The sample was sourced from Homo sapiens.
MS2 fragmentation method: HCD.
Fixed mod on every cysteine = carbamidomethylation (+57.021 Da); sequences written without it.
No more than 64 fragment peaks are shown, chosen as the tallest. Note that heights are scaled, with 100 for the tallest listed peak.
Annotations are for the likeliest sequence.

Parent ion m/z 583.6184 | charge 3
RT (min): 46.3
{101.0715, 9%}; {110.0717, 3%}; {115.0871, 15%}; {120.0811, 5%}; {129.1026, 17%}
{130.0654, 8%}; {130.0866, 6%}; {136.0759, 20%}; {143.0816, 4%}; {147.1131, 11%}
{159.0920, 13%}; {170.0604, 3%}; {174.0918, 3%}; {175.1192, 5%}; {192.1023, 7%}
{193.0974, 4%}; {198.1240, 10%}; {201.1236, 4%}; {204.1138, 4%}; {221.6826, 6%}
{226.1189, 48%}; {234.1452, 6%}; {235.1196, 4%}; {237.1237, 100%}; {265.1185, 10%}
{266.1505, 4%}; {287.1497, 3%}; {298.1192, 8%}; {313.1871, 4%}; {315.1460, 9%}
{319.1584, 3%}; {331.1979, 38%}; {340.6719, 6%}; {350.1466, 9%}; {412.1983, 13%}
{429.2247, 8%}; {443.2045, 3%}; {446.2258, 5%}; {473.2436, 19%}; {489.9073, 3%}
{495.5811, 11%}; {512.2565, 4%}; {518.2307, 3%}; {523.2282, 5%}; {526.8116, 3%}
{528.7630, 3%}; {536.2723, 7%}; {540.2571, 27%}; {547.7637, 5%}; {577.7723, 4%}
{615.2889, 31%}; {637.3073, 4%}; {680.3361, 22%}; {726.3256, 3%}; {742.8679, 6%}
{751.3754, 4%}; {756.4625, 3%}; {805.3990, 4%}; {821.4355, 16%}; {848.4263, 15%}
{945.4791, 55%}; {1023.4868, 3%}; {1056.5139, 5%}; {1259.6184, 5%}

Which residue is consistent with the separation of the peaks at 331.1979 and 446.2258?
Here the gap is 115.0279, a match for aspartate (D) with its residue mass of 115.0269.

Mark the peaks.
147.1131: y1 +K, 234.1452: y2 +S, 331.1979: y3 +P, 446.2258: y4 +D, 680.3361: y6 +PH, 340.6719: y6^2, 751.3754: y7 +A, 848.4263: y8 +P, 945.4791: y9 +P, 473.2436: y9^2, 1259.6184: y11 +WQ, 742.8679: y13^2 +PQ, 495.5811: y13^3, 265.1185: b2 +TY, 129.1026: y1-H2O, 130.0866: y1-NH3, 313.1871: y3-H2O, 1056.5139: y10-NH3, 528.7630: y10-NH3^2, 237.1237: a2, 198.1240: internal-PQ-CO, 226.1189: internal-PQ, 235.1196: internal-PH, 266.1505: internal-PPA, 287.1497: internal-QW-CO, 315.1460: internal-QW, 350.1466: internal-PHD, 412.1983: internal-PQW, 443.2045: internal-QWQ, 540.2571: internal-PQWQ, 615.2889: internal-PPAPHD, 637.3073: internal-PQWQP, 101.0715: Imm-Q, 110.0717: Imm-H, 136.0759: Imm-Y, 159.0920: Imm-W

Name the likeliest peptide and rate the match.
TYPQWQPPAPHDPSK (confident, 99%)